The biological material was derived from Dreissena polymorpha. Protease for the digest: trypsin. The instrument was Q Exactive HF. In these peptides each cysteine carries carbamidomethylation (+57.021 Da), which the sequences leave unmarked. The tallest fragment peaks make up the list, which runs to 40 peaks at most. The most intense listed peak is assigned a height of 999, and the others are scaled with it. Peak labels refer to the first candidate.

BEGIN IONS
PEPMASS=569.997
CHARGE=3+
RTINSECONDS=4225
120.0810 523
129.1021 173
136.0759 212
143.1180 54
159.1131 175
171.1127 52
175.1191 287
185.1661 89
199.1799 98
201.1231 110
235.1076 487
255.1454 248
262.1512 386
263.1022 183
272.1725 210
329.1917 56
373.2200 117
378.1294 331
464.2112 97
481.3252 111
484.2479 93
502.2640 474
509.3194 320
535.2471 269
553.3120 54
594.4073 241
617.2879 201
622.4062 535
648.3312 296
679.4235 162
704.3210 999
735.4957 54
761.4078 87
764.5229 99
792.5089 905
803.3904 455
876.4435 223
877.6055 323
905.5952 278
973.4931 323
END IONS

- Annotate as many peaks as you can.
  [(175.1191, "y1"), (272.1725, "y2"), (373.2200, "y3"), (502.2640, "y4"), (617.2879, "y5"), (704.3210, "y6"), (803.3904, "y7"), (973.4931, "y9"), (509.3194, "b5"), (622.4062, "b6"), (735.4957, "b7"), (792.5089, "b8"), (905.5952, "b9"), (255.1454, "y2-NH3"), (484.2479, "y4-H2O"), (481.3252, "a5"), (594.4073, "a6"), (877.6055, "a9"), (143.1180, "internal LG-CO"), (171.1127, "internal LG")]

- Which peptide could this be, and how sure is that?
  GRVPVILGLVSDETPR
Posterior probability: 99%